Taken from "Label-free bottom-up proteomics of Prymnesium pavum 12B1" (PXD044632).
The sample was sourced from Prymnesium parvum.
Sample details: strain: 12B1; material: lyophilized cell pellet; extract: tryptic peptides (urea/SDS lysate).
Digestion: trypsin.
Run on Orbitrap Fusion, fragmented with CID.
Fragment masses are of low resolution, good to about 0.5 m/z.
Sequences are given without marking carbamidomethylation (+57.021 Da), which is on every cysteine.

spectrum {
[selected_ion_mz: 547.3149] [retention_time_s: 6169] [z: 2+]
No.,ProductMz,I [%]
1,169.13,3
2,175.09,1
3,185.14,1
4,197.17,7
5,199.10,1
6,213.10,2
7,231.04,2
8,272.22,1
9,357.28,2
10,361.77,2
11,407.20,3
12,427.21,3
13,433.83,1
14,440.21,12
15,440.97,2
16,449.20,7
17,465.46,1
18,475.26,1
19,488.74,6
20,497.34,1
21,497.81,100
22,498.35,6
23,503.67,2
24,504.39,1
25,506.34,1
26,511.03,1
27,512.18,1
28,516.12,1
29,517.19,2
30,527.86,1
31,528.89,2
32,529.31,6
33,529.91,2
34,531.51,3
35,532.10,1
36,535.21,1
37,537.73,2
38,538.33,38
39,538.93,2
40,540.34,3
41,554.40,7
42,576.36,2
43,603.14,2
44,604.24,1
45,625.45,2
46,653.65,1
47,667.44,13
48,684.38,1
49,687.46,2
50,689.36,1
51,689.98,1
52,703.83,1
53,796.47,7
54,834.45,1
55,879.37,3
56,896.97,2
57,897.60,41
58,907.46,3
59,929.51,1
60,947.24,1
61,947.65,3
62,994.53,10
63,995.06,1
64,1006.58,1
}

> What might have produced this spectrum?
VPTELFFLK
How sure: confident

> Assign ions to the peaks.
y8++ at 497.81; y7 at 897.60; prec-H2O++ at 538.33; y5 at 667.44; y7-H2O++ at 440.21; y8 at 994.53; y6 at 796.47; b2 at 197.17; y7++ at 449.20; y4 at 554.40; b4 at 427.21; b8 at 947.65; b5 at 540.34; y3 at 407.20; a2 at 169.13; b6 at 687.46

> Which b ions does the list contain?
b2, b4, b5, b6 and b8.